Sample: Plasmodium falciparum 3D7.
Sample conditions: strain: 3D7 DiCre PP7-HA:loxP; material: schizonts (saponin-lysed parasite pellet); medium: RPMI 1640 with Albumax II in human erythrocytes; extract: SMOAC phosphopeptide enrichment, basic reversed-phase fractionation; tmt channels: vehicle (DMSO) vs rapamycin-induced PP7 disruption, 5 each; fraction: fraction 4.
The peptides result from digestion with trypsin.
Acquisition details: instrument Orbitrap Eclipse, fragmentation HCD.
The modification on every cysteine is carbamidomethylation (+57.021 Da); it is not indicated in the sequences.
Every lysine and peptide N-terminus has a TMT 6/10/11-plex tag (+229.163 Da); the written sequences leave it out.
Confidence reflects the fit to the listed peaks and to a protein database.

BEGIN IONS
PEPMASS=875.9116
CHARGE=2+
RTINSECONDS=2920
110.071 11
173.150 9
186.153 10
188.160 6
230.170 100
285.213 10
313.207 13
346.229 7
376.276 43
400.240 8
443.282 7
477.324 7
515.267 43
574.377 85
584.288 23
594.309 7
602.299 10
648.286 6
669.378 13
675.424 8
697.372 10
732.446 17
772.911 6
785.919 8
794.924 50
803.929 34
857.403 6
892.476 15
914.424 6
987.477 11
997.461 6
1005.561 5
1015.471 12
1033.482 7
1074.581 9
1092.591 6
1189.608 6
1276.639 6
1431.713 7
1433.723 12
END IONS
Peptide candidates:
- M[+15.9949]S[+79.9663]DSICGTPTK (confidence 0.55)
- M[+15.9949]SDS[+79.9663]ICGTPTK (confidence 0.40)
These differ only in where the modification sits.
Source protein: Uncharacterized protein (PF3D7_1201900, Q8I626) | Position in protein: 73-83
Peak assignments (best match):
cleaved tag: 230.17
y3: 574.38
y1: 376.28
y5: 732.45
y6: 892.48
y8-H2O: 1074.58
y4: 675.42
y2: 477.32
y9-H2O: 1189.61
b4-H3PO4: 648.29
y8: 1092.59
y10-H3PO4: 1276.64
y7: 1005.56